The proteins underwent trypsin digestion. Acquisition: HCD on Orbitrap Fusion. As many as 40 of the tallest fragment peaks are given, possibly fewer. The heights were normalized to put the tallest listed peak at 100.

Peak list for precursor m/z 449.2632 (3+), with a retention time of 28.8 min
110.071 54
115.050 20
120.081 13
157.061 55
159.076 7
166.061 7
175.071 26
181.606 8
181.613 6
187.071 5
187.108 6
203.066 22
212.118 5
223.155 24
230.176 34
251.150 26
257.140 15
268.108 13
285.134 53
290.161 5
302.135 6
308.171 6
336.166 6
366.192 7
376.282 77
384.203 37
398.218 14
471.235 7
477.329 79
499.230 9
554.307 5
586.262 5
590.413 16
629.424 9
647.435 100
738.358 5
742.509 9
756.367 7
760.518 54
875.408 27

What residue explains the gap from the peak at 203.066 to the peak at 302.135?
The spacing comes out at 99.069. That corresponds to valine (V), residue mass 99.068.

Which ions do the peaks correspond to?
647.435 = y4; 477.329 = y2; 376.282 = y1; 760.518 = y5; 110.071 = imm(H); 285.134 = internal FH; 384.203 = internal VFH; 175.071 = a2; 251.150 = internal HL; 223.155 = internal HL-CO; 203.066 = b2; 590.413 = y3; 257.140 = internal FH-CO; 398.218 = internal FHL; 120.081 = imm(F); 499.230 = internal DVFH; 629.424 = y4-H2O; 742.509 = y5-H2O; 756.367 = b7; 308.171 = internal HLG; 302.135 = b3; 586.262 = b5; 738.358 = b7-H2O

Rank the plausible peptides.
SDVFHLGLTK[TMT6plex] - 99%

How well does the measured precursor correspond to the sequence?
Calculated m/z 449.2608 implies an error of +5.4 ppm.